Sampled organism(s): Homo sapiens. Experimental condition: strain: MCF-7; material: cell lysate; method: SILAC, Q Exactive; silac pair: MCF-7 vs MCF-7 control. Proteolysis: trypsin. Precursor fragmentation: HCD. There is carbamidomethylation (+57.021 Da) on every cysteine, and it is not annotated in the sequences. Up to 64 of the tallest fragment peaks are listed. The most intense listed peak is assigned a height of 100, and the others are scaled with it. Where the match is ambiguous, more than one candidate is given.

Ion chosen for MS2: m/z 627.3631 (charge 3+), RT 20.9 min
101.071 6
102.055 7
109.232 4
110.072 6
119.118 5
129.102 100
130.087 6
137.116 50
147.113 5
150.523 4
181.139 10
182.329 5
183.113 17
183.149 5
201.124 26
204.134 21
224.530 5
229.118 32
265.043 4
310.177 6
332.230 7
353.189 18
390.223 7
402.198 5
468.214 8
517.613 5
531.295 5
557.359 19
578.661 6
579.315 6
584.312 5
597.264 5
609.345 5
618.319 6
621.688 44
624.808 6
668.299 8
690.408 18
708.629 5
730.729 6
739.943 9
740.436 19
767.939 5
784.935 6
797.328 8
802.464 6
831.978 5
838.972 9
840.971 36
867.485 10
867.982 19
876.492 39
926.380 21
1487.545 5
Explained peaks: 129.102 y1-H2O | 621.688 p-NH3+++ | 876.492 y16++ | 840.971 y15++ | 204.134 y2 | 867.982 y16-NH3++ | 557.359 y10++ | 690.408 y12++ | 183.113 b2-NH3 | 867.485 b16++ | 739.943 y13++ | 838.972 b15++ | 102.055 imm. E | 332.230 y3 | 110.072 imm. H | 130.087 y1-NH3 | 402.198 b4 | 147.113 y1
Likeliest peptide: KASDVHEVRKVLGEKGK 99%
Mods: none
Molecular formula: C81H142N26O25
Calculated monoisotopic mass: 1879.0639 Da
Share of listed intensity explained: 53%
Bond coverage: 8 of 16
Source protein: Pyruvate kinase PKM (PKM, P14618)
Residues the ladder does not order: S3-D4, H6-E7, V8-E14